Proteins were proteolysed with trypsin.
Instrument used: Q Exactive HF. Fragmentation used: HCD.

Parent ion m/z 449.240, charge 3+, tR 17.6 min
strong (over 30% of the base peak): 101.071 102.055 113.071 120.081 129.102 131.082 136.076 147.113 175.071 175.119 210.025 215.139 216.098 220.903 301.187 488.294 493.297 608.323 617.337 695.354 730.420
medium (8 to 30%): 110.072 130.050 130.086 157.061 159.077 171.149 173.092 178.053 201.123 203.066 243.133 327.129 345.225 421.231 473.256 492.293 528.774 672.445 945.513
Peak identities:
101.07: immonium Q
102.06: immonium E
131.08: a2
159.08: b2
175.12: y1
421.23: y7-NH3^2+
473.26: y8^2+
488.29: y4
528.77: y9-H2O^2+
617.34: y5
730.42: y6
945.51: y8
Best candidate: GTLESQLEANKR (prob. 0.99)
PTMs: none
Formula: C55H96N18O21
Explained intensity: 33%
Bond coverage: 6 of 11
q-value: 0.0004
Observed mass: 1344.698 Da
Order not shown by the fragments: G1-T2, L3-E4, S5-Q6, A9-K11